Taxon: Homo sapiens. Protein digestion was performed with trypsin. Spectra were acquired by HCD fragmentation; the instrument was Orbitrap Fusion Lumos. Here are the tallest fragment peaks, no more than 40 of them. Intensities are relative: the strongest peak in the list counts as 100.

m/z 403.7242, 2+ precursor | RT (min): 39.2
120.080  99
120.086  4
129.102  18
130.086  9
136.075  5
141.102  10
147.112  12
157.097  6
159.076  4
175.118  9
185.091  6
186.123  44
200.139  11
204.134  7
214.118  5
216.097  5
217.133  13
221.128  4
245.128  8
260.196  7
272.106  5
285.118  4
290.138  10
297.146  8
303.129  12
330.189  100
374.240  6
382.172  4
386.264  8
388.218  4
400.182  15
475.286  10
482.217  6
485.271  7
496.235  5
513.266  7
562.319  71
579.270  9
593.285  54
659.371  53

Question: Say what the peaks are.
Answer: 147.11 is y1 +K | 260.20 is y2 +I | 374.24 is y3 +N | 475.29 is y4 +T | 562.32 is y5 +S | 659.37 is y6 +P | 330.19 is y6^2 | 245.13 is b2 +FP | 129.10 is y1-H2O | 130.09 is y1-NH3 | 217.13 is a2 | 157.10 is int(PS-CO) | 185.09 is int(PS) | 216.10 is int(TN) | 285.12 is int(STN-H2O) | 303.13 is int(STN) | 400.18 is int(PSTN) | 513.27 is int(PSTNI) | 120.08 is immonium F

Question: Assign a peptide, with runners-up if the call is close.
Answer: FPSTNIK, probability 0.99

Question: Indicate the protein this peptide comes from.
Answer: Forkhead box protein K2 (FOXK2, Q01167), residues 145 to 151.

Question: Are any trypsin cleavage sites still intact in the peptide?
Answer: Zero missed sites.